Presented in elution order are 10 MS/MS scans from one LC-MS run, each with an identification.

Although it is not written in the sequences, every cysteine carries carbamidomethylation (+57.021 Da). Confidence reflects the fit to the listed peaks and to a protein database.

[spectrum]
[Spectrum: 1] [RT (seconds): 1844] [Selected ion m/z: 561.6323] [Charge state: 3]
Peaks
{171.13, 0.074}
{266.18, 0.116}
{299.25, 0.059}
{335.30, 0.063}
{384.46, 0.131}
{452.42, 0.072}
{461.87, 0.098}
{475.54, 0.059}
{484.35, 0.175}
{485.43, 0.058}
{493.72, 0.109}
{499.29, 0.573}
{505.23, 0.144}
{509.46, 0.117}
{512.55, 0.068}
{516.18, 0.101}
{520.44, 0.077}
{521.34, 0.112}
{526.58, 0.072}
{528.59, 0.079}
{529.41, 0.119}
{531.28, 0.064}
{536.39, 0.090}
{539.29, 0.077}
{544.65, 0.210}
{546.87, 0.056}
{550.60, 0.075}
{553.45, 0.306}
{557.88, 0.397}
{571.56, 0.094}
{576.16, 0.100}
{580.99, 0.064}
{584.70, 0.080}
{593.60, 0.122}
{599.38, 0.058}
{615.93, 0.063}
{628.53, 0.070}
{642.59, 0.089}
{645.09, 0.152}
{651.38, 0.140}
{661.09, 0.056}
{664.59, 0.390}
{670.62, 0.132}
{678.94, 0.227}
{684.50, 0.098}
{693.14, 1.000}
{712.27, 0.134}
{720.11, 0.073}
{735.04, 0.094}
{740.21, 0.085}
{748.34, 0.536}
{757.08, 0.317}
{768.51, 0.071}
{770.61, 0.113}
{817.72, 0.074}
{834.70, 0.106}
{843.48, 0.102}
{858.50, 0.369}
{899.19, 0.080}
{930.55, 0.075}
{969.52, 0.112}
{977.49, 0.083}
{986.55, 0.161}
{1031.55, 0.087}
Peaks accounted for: 843.48 = y7+, 930.55 = y8+ +S, 1031.55 = y9+ +T, 516.18 = y9++, 615.93 = y11++ +AQ, 664.59 = y12++ +P, 693.14 = y13++ +G, 757.08 = y14++ +Q, 505.23 = y14+++, 171.13 = b2+ +GI, 299.25 = b3+ +Q
Proposed peptide: GIQGPAQTSPKDEAKR (90%)

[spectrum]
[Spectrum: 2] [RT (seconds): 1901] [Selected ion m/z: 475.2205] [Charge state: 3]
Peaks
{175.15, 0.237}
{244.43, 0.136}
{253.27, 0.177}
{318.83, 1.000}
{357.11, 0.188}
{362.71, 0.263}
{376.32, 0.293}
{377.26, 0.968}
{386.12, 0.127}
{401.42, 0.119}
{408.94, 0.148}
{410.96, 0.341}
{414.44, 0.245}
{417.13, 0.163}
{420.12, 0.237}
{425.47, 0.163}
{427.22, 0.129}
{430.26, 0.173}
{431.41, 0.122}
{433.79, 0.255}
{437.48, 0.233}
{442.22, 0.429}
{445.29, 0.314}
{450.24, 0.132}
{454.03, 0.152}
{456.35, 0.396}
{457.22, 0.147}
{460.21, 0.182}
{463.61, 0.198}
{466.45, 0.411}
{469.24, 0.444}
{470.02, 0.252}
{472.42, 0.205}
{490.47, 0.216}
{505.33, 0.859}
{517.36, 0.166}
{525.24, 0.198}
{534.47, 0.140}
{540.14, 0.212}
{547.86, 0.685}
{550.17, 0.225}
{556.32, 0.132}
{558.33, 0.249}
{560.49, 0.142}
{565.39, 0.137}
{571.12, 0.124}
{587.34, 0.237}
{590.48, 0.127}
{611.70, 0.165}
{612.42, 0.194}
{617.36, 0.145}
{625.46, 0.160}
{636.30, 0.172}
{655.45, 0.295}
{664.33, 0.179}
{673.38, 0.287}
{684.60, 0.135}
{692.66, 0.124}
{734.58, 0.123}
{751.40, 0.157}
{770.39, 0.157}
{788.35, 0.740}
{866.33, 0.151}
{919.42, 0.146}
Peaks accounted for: 175.15 = y1+ +R, 377.26 = y3+ +SD, 505.33 = y4+ +K, 636.30 = y5+ +M, 318.83 = y5++, 751.40 = y6+ +D, 376.32 = y6++, 866.33 = y7+ +D, 433.79 = y7++, 490.47 = y8++ +L, 547.86 = y9++ +D, 655.45 = y11++ +SK, 456.35 = y12+++ +G, 445.29 = b5+, 558.33 = b6+ +L, 673.38 = b7+ +D, 788.35 = b8+ +D, 919.42 = b9+ +M, 460.21 = b9++, 625.46 = b12++ +KSD, 427.22 = b5-H2O+, 770.39 = b8-H2O+, 469.24 = parent-H2O+++
Proposed peptide: GGSKDLDDMKSDR (99%)

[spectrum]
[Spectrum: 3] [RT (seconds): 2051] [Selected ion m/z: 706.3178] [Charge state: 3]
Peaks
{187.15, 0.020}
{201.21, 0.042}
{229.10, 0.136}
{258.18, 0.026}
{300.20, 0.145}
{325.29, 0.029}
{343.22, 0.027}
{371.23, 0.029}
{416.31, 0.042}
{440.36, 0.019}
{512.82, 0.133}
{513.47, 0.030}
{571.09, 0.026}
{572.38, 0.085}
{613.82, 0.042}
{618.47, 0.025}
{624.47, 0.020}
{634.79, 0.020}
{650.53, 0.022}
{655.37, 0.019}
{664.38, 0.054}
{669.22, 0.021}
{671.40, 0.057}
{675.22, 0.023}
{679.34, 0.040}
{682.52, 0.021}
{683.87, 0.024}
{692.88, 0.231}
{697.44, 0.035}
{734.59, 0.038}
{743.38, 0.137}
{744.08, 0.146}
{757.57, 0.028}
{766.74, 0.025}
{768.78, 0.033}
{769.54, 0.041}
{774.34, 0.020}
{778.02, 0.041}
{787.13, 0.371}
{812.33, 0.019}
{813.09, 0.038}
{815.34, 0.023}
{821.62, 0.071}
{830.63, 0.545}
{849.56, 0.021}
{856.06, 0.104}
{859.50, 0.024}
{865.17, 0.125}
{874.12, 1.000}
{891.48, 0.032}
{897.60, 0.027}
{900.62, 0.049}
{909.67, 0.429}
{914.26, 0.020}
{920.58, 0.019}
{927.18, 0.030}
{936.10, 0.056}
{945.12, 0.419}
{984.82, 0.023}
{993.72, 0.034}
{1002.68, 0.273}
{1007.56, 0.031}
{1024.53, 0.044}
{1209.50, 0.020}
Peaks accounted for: 416.31 = y4+, 572.38 = y5+ +R, 1024.53 = y9+, 512.82 = y9++, 613.82 = y11++ +SD, 664.38 = y12++ +T, 692.88 = y13++ +G, 743.38 = y14++ +T, 787.13 = y15++ +S, 830.63 = y16++ +S, 874.12 = y17++ +S, 909.67 = y18++ +A, 945.12 = y19++ +A, 1002.68 = y20++ +D, 229.10 = b2+ +LD, 300.20 = b3+ +A, 371.23 = b4+ +A, 891.48 = b10+, 1007.56 = y9-NH3+, 683.87 = y13-H2O++, 865.17 = y17-H2O++, 201.21 = a2+, 343.22 = a4+
Proposed peptide: LDAASSSTGTSDSYSDRPSGR (99%)

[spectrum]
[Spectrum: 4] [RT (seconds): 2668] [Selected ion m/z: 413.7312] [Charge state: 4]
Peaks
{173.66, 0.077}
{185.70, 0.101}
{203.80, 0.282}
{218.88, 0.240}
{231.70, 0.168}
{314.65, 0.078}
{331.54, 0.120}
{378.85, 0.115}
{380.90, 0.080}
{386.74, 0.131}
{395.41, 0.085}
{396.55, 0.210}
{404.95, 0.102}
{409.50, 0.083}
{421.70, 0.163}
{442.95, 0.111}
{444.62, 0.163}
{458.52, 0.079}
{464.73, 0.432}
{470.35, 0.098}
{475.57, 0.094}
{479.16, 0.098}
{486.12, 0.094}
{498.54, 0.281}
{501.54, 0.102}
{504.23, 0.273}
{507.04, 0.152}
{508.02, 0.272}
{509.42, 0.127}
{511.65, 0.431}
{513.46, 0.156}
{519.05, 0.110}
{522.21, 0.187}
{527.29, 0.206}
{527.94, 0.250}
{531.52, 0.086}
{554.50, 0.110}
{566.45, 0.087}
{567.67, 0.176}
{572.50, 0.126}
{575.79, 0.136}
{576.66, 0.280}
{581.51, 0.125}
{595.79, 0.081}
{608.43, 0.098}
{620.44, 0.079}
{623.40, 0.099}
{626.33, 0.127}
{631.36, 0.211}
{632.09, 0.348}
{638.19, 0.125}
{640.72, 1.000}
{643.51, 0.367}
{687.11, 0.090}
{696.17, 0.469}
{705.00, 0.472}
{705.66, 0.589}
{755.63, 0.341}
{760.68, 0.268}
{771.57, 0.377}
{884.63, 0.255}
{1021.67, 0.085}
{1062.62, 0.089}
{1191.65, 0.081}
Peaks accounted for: 444.62 = y4+, 572.50 = y5+ +Q, 643.51 = y6+ +A, 771.57 = y7+ +K, 386.74 = y7++, 884.63 = y8+ +L, 442.95 = y8++, 1021.67 = y9+ +H, 511.65 = y9++, 575.79 = y10++ +E, 640.72 = y11++ +E, 705.00 = y12++ +E, 755.63 = y13++ +T, 504.23 = y13+++, 527.94 = y14+++ +A, 631.36 = b6+, 479.16 = b13+++, 554.50 = y5-H2O+, 696.17 = y12-H2O++, 1062.62 = b10-H2O+, 409.50 = parent-H2O++++
Proposed peptide: AATEEEHLKAQLLAK (99%)

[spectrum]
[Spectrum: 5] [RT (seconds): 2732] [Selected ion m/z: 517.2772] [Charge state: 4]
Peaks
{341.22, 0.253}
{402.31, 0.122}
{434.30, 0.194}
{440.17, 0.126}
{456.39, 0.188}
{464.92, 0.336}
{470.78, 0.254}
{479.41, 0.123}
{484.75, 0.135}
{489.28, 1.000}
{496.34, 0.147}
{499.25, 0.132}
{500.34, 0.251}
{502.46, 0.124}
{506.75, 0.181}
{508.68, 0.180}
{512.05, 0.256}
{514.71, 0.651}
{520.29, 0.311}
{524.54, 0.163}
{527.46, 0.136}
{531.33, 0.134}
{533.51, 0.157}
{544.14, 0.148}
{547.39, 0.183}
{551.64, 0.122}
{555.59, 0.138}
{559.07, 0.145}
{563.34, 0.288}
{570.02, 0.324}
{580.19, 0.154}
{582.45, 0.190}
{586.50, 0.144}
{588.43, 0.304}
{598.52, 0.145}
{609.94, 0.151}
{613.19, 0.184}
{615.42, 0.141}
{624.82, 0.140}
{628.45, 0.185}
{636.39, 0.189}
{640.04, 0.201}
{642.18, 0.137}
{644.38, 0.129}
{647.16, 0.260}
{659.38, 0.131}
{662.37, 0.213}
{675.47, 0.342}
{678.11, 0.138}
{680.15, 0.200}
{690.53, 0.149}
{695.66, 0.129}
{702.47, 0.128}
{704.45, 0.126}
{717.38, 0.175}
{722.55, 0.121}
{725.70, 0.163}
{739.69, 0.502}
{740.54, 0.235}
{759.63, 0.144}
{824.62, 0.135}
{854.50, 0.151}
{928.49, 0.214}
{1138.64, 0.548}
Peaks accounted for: 489.28 = y4+, 588.43 = y5+ +V, 717.38 = y6+ +E, 928.49 = y8+ +PN, 464.92 = y8++, 500.34 = b7+, 470.78 = b10++ +FRH, 520.29 = b11++ +V, 1138.64 = b12+ +V, 570.02 = b12++, 675.47 = b14++ +PN, 739.69 = b15++ +E, 402.31 = y3+ or b9++
Proposed peptide: AGGVASGFRHVVPNEVSVQR (90%)

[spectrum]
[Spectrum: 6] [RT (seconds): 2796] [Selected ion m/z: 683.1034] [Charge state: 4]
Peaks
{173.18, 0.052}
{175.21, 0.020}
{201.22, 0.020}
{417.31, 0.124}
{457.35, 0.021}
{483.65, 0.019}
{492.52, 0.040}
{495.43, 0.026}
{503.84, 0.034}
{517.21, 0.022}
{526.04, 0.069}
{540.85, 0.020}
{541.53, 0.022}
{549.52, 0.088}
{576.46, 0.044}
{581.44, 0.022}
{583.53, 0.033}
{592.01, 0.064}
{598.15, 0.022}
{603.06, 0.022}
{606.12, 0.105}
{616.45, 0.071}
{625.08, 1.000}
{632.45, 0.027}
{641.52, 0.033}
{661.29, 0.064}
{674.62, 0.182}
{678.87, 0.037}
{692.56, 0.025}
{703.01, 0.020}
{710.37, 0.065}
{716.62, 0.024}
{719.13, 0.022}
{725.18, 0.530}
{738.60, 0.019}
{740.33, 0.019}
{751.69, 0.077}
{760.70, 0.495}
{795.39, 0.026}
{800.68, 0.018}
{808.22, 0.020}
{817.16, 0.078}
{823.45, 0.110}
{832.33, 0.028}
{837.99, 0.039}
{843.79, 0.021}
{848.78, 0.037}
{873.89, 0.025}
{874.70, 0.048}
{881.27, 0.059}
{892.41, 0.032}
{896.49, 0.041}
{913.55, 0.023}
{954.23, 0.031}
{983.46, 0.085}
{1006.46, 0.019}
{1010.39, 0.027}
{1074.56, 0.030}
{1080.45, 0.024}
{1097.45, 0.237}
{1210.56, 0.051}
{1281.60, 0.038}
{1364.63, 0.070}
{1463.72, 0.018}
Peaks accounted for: 175.21 = y1+ +R, 913.55 = y8+, 457.35 = y8++, 576.46 = y10++ +TH, 625.08 = y11++ +P, 674.62 = y12++ +V, 725.18 = y13++ +T, 760.70 = y14++ +A, 817.16 = y15++ +L, 954.23 = y17++ +CN, 201.22 = b2+ +SI, 581.44 = b5+ +QDH, 710.37 = b6+ +E, 823.45 = b7+ +I, 983.46 = b8+ +C, 1097.45 = b9+ +N, 549.52 = b9++, 1210.56 = b10+ +L, 606.12 = b10++, 1281.60 = b11+ +A, 896.49 = y8-NH3+, 1080.45 = b9-NH3+, 1364.63 = b12-H2O+, 173.18 = a2+
Proposed peptide: SIQDHEICNLATVPTHGVVTRPER (99%)

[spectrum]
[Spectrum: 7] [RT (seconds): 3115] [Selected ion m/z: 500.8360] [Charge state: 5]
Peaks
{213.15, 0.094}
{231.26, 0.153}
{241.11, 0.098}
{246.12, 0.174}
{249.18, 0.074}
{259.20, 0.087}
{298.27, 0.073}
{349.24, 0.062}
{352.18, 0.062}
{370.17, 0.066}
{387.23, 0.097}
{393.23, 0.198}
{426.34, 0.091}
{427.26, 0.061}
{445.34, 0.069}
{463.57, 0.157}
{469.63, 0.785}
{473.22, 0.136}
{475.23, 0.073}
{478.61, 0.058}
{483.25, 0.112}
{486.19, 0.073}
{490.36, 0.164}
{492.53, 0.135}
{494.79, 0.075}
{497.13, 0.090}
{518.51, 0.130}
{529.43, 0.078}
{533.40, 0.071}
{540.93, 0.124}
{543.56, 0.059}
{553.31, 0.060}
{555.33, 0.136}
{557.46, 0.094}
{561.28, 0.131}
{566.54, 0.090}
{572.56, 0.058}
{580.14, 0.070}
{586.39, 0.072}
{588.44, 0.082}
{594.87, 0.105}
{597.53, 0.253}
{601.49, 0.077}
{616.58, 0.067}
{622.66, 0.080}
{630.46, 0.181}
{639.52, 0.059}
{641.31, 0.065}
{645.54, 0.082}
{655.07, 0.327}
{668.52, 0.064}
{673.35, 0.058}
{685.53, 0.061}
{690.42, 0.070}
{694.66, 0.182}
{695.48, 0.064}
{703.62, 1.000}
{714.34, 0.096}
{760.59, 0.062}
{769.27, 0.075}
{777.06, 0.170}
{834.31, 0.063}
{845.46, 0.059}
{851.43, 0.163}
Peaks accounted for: 349.24 = y3+ +MAK, 486.19 = y4+ +H, 714.34 = y6+ +NN, 851.43 = y7+ +H, 426.34 = y7++, 540.93 = y9++ +TK, 597.53 = y10++ +L, 655.07 = y11++ +D, 703.62 = y12++ +P, 469.63 = y12+++, 777.06 = y13++ +F, 518.51 = y13+++, 246.12 = b2+ +MN, 393.23 = b3+ +F, 561.28 = b5+ +PA, 690.42 = b6+ +E, 473.22 = b4-NH3+, 673.35 = b6-NH3+, 490.36 = y8++ or b4+
Proposed peptide: MNFPAEEEFPDLTKHNNHMAK (99%)

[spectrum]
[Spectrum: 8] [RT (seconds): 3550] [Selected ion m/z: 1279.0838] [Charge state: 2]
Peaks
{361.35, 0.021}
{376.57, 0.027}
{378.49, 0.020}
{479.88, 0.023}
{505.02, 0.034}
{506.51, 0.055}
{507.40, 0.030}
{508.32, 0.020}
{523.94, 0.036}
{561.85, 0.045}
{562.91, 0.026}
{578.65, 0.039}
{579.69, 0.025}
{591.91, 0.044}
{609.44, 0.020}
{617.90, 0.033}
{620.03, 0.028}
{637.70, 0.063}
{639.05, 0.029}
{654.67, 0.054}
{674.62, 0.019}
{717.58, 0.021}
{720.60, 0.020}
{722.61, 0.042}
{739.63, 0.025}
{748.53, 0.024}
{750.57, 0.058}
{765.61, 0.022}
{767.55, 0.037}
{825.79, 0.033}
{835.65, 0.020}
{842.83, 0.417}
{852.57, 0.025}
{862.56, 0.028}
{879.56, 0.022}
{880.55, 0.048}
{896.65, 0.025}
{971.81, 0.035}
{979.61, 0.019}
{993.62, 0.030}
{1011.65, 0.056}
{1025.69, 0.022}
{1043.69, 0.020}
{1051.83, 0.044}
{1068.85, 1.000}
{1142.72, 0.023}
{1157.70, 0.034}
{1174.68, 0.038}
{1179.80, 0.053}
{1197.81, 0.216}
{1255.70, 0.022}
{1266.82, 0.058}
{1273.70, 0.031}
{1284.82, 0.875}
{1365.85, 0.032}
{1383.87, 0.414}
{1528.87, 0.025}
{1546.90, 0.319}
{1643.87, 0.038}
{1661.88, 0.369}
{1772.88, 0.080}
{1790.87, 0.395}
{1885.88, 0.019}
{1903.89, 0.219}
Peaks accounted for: 842.83 = y7+, 971.81 = y8+ +E, 1068.85 = y9+ +P, 1197.81 = y10+ +E, 1284.82 = y11+ +S, 1383.87 = y12+ +V, 1546.90 = y13+ +Y, 1661.88 = y14+ +D, 1790.87 = y15+ +E, 1903.89 = y16+ +L, 767.55 = b7+, 896.65 = b8+ +E, 1011.65 = b9+ +D, 1174.68 = b10+ +Y, 1273.70 = b11+ +V, 1051.83 = y9-NH3+, 1179.80 = y10-H2O+, 1266.82 = y11-H2O+, 1365.85 = y12-H2O+, 1528.87 = y13-H2O+, 1643.87 = y14-H2O+, 1772.88 = y15-H2O+, 506.51 = b5-NH3+, 750.57 = b7-NH3+, 879.56 = b8-NH3+, 993.62 = b9-H2O+, 1157.70 = b10-NH3+, 1255.70 = b11-H2O+, 739.63 = a7+
Proposed peptide: MYGGNMLEDYVSEPEPQLETVR (90%)

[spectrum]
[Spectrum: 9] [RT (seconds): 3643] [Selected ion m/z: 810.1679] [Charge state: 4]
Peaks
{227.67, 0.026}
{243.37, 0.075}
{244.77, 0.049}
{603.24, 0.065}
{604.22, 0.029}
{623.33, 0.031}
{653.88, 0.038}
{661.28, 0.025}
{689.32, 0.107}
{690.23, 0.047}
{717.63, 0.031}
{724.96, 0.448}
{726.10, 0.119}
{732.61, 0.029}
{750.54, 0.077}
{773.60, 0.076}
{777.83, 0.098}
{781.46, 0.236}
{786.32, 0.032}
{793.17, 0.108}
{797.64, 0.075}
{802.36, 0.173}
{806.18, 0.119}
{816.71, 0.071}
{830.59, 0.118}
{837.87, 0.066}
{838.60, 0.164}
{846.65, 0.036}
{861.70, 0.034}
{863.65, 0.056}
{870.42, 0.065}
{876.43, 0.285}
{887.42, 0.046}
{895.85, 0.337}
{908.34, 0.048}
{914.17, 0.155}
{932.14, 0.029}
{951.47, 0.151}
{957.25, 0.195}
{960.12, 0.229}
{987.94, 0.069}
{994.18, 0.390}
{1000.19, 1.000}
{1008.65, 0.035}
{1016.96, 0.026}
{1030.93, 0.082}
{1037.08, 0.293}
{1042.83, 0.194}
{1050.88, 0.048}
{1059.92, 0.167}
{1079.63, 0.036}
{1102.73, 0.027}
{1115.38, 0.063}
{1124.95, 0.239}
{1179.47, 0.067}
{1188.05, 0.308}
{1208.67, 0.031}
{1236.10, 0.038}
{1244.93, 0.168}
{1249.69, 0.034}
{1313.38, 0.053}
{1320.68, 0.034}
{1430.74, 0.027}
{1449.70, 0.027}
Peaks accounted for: 689.32 = y13++, 837.87 = y16++ +NLA, 1059.92 = y20++, 1188.05 = y22++ +KE, 1244.93 = y23++ +L, 1313.38 = y24++ +H, 750.54 = b6+, 863.65 = b7+ +L, 1249.69 = b10+ +KEE, 1320.68 = b11+ +A, 1449.70 = b12+ +E, 895.85 = b15++ +NNL, 1430.74 = y14-NH3+, 1102.73 = b9-H2O+, 830.59 = b14-H2O++ or y23+++
Proposed peptide: LQEEIHLKEEAENNLAAFRADVDAATLAR (90%)

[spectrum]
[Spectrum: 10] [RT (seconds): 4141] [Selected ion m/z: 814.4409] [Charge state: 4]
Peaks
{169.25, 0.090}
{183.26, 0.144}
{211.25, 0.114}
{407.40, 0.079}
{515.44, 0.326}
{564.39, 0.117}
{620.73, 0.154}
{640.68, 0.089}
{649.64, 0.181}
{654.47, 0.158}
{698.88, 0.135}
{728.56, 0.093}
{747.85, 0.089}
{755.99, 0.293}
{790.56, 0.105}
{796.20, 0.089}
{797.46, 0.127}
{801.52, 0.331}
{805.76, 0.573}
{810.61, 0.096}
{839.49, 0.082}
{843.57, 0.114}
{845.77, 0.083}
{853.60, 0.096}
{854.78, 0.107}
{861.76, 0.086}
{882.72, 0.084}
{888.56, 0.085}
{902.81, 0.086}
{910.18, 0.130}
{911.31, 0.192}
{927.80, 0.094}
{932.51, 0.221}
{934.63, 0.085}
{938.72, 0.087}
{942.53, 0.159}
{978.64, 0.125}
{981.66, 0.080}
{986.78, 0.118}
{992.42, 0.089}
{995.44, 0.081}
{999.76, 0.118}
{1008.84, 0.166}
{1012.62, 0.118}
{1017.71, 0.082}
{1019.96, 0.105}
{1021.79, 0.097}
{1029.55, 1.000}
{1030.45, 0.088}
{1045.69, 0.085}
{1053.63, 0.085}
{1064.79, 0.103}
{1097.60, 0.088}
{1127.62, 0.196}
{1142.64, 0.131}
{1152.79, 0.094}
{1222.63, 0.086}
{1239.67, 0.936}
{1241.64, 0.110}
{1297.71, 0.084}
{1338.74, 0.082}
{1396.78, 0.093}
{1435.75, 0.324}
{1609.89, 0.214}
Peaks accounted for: 654.47 = y6+, 801.52 = y7+ +F, 932.51 = y8+ +M, 1029.55 = y9+ +P, 515.44 = y9++, 1142.64 = y10+ +L, 1239.67 = y11+ +P, 1338.74 = y12+ +V, 1435.75 = y13+ +P, 1064.79 = y20++, 728.56 = b6+, 843.57 = b7+ +D, 942.53 = b8+ +V, 1127.62 = b10+ +GQ, 564.39 = b10++, 1297.71 = b12+ +IG, 649.64 = b12++, 1396.78 = b13+ +V, 698.88 = b13++, 755.99 = b14++ +N, 1609.89 = b15+ +V, 805.76 = b15++, 1008.84 = b19++, 981.66 = b9-H2O+, 1222.63 = y11-NH3+ or b11-H2O+, 1030.45 = y9+ iso1
Proposed peptide: KYSHLVDVGQIGVNVPIPVPLPMFSFTGSR (99%)

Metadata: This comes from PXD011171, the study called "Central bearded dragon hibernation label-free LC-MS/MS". The specimen is from Pogona vitticeps. Digested with trypsin. Tandem mass spectra were obtained on Orbitrap Fusion Lumos. Low-resolution MS/MS; allow 0.5 m/z on fragment masses.